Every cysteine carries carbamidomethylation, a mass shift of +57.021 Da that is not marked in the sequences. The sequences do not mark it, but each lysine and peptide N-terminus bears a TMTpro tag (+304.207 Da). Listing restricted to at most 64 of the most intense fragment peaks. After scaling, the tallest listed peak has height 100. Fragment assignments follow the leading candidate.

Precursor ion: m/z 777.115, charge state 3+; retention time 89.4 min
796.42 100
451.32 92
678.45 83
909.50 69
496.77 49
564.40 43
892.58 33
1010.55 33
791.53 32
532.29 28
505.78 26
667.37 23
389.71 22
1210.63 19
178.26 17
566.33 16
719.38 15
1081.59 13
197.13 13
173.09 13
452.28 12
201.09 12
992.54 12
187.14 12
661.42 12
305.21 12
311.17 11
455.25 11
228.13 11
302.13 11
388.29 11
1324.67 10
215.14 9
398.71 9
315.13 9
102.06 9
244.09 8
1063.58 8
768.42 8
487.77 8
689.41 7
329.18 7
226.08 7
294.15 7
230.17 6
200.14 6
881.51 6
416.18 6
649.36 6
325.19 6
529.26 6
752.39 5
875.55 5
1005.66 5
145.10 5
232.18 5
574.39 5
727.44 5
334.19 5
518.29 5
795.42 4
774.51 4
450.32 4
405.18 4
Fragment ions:
451.32 → y1 +K
564.40 → y2 +L
678.45 → y3 +N
791.53 → y4 +I
892.58 → y5 +T
1005.66 → y6 +L
452.28 → b1 +F
566.33 → b2 +N
667.37 → b3 +T
796.42 → b4 +E
909.50 → b5 +I
1010.55 → b6 +T
1081.59 → b7 +A
1210.63 → b8 +E
1324.67 → b9 +N
661.42 → y3-NH3
774.51 → y4-NH3
875.55 → y5-NH3
649.36 → b3-H2O
992.54 → b6-H2O
1063.58 → b7-H2O
768.42 → a4
881.51 → a5
145.10 → internal TA-CO
173.09 → internal TA
187.14 → internal IT-CO
197.13 → internal IT-H2O
200.14 → internal NL-CO
201.09 → internal AE
215.14 → internal IT
226.08 → internal EN-H2O
228.13 → internal NL
244.09 → internal EN
302.13 → internal TAE
311.17 → internal NLT-H2O
315.13 → internal AEN
329.18 → internal NLT
416.18 → internal TAEN
102.06 → immonium E
305.21 → tag ion
Putative IDs:
- FNTEITAENLTINLK	0.99
Elemental formula: C92[13C]14H175N21[15N]4O32 | Explained intensity: 75% | Backbone bonds with an ion: 14 of 14 | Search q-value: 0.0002 | Protein: Titin (Ttn, A2ASS6) | Protein's organism: Mus musculus | Measured neutral mass: 2328.323 Da

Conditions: This one is from Mus musculus. Sample conditions: material: heart. The digestion used trypsin. For these measurements the instrument was Orbitrap Fusion Lumos and fragmentation was done by HCD.